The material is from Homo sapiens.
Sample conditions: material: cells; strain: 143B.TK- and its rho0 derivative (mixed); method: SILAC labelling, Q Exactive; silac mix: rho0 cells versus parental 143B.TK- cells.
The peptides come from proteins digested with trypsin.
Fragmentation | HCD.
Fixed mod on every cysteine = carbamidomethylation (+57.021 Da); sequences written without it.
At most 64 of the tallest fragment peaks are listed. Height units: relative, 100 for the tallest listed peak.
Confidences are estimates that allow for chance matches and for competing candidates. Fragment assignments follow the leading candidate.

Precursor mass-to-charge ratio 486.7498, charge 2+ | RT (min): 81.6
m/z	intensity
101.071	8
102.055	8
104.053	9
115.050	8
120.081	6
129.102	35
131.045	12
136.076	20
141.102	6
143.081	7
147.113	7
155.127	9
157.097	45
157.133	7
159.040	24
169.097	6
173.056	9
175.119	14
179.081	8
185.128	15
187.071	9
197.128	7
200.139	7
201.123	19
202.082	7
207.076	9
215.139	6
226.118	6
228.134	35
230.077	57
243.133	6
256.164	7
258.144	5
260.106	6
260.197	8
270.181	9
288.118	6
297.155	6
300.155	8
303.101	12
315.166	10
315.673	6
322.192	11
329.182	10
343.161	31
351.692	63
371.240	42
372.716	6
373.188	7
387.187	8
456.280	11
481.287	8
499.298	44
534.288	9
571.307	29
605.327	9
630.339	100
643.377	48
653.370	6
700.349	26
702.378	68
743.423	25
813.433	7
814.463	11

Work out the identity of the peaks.
y1 = 175.119, y3 = 371.240, y4 = 499.298, y5 = 630.339, y5^2 = 315.673, y6 = 743.423, y7 = 814.463, b1 = 159.040, b2 = 230.077, b3 = 343.161, y4-H2O = 481.287, a1 = 131.045, a2 = 202.082, a3 = 315.166, int. LMQ = 373.188, Imm-Q = 101.071, Imm-M = 104.053

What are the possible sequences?
#1 [Carbamyl]-DALMQPVR 0.99

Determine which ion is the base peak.
The peak at m/z 630.339 is assigned to y5, which represents the last 5 residues (MQPVR), charge 1+.

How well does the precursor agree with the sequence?
Since the calculated m/z is 486.7502, the error works out to -0.8 ppm.

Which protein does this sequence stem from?
Vacuolar protein sorting-associated protein 4B (VPS4B, O75351), residues 347 to 354.